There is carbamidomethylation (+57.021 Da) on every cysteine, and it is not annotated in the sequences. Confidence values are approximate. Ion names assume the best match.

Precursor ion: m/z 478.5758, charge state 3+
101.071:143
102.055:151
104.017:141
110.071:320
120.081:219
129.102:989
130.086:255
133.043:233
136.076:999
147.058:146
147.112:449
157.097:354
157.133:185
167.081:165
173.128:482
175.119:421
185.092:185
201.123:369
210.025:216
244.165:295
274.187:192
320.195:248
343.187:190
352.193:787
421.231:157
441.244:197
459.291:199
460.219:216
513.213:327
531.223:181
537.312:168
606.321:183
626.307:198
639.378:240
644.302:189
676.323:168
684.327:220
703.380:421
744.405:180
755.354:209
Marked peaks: y1 +K at 147.112, y2 +P at 244.165, y4 +SK at 459.291, y5 +M(+15.99) at 606.321, y6 +P at 703.380, y6 2+ at 352.193, b2 +SP at 185.092, b5 +CSV at 531.223, b6 +L at 644.302, y1-H2O at 129.102, y1-NH3 at 130.086, y6-CH4SO at 639.378, y6-CH4SO 2+ at 320.195, y6-H2O 2+ at 343.187, b2-H2O at 167.081, b5-H2O at 513.213, a2 at 157.097, int. CSVL at 460.219, immonium C(cam) at 133.043
ID: SPCSVLSPM(+15.99)SKPK [high]
Modified residues: oxidation on M9; Molecular formula: C60H104N16O20S2; Calculated mass: 1432.7054 Da; Precursor error: +0.1 ppm; Backbone bonds with an ion: 8 of 12; Protein match: Ciliary microtubule inner protein 2A (CIMIP2A, Q6J272); Species: Homo sapiens; Neutral mass: 1432.706 Da; Residues the ladder does not order: S1-P2, C3-V5, S10-K11

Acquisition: Sample organism: Homo sapiens. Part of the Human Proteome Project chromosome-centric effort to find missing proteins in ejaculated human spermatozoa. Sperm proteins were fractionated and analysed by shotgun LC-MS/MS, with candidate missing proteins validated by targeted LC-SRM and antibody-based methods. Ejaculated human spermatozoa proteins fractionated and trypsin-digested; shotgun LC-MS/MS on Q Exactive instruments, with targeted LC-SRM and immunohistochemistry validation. Recorded for this sample: material: ejaculated spermatozoa. The proteins underwent trypsin digestion. Fragmentation mode: HCD.